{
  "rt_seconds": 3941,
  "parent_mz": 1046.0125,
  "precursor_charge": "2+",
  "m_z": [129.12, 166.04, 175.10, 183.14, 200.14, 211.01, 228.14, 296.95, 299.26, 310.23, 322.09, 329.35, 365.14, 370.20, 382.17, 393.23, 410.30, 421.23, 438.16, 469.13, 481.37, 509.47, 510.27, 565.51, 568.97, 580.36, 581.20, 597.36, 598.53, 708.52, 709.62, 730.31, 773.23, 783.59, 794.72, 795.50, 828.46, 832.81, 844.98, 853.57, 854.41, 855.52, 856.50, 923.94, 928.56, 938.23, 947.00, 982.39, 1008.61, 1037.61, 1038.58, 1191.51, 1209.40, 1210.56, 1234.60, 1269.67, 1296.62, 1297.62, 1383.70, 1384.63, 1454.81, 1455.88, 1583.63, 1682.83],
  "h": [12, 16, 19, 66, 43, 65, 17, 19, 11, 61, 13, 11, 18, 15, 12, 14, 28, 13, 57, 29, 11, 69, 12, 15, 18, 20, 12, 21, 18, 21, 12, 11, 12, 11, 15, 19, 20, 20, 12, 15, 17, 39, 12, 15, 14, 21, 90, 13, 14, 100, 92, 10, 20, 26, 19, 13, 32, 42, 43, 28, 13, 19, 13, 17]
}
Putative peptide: AQPIVQASSGDPSPSAEFFR
Match probability: 0.99
Lower-ranked matches: none in contention
Theoretical neutral mass: 2090.0069 Da
Precursor mass error: +1.7 ppm
Matched intensity: 34%
Bonds covered: 11 of 19
Order taken from the database: A1-Q2, P3-I4, G10-S13, P14-E17
What each peak is: 175.10 y1; 183.14 b2-NH3; 200.14 b2; 322.09 y2; 382.17 a4; 393.23 b4-NH3; 410.30 b4; 469.13 y3; 481.37 a5; 509.47 b5; 580.36 y4-H2O; 708.52 b7; 709.62 b7+i; 795.50 b8; 853.57 y7; 854.41 a9; 1191.51 y11-H2O; 1209.40 y11; 1296.62 y12; 1383.70 y13; 1384.63 y13+i; 1454.81 y14

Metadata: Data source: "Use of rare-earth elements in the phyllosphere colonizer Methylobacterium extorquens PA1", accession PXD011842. Sample origin: Methylorubrum extorquens PA1. Conditions of this sample: strain: PA1; material: bacterial cells. Digestion: trypsin. Spectra were acquired by HCD fragmentation; the instrument was Orbitrap Fusion. Expect fragment mass errors of up to 0.5 m/z.